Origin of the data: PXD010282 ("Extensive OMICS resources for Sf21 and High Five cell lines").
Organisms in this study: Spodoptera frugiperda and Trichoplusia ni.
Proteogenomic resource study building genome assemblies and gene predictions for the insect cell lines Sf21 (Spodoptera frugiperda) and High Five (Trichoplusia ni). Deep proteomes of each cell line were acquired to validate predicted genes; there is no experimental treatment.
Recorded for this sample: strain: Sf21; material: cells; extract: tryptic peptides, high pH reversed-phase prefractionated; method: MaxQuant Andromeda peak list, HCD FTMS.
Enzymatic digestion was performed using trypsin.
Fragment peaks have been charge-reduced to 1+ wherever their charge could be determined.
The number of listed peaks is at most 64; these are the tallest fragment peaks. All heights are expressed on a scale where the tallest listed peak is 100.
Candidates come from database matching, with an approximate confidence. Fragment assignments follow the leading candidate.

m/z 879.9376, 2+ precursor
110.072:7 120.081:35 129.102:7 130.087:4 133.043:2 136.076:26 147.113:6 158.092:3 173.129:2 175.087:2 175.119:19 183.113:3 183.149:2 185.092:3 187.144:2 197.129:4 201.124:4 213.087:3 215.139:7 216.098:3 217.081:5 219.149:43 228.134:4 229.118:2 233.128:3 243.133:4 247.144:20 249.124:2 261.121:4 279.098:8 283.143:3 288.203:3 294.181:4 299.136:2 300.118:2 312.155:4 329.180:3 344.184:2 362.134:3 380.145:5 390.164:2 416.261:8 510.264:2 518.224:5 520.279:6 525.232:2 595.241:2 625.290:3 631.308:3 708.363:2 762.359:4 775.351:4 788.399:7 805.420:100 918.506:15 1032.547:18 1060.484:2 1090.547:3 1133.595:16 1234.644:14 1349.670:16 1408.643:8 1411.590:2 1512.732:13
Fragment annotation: imm. F (120.081), imm. Y (136.076), y1-NH3+ (158.092), y1+ (175.119), internal-TN (216.098), internal-DT (217.081), a2+ (219.149), internal-NI (228.134), internal-PY-CO (233.128), b2+ (247.144), internal-PY (261.121), internal-YD (279.098), y2+ (288.203), internal-TNI (329.180), internal-YDT-H2O (362.134), internal-YDT (380.145), internal-PYE (390.164), y3+ (416.261), internal-PYEQ (518.224), b4+ (525.232), internal-PYEQI (631.308), y5+ (708.363), y6-NH3+ (788.399), y6+ (805.420), y7+ (918.506), y8+ (1032.547), y9+ (1133.595), y10+ (1234.644), y11+ (1349.670), y12+ (1512.732)
Ranking:
1) FVYDTTNIPYEQIR - 0.99
Precursor mass error: -1.0 ppm | Share of listed intensity explained: 78% | Bond coverage: 11 of 13 | Protein: L-aminoadipate-semialdehyde dehydrogenase-phosphopantetheinyl transferase (SFRICE_006826, A0A2H1WVR4) | Protein's organism: Spodoptera frugiperda